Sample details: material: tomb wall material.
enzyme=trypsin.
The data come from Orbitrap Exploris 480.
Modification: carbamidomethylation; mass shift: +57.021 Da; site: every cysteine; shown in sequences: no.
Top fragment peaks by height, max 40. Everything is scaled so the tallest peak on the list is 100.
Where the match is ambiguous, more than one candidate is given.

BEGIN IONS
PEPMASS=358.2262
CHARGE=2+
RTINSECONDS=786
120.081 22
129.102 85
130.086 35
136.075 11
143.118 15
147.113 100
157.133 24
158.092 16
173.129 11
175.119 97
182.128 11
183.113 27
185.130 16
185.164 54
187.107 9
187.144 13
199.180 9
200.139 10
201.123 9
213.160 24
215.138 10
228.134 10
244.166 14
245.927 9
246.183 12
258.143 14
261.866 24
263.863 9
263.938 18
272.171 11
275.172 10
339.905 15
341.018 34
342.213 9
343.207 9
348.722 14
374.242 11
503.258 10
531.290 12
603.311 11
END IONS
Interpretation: KAAAVAGK - 60%
Precursor neutral mass: 714.438 Da
Peaks accounted for:
| m/z | ion |
|---|---|
| 147.113 | y1 |
| 129.102 | y1-H2O |
| 130.086 | y1-NH3 |
| 183.113 | b2-NH3 |
| 258.143 | y3-NH3 |
| 374.242 | y4 |
| 182.128 | b2-H2O |
| 200.139 | b2 |
| 275.172 | y3 |
| 228.134 | VAG internal |
| 187.107 | y2-NH3 |
| 342.213 | b4 |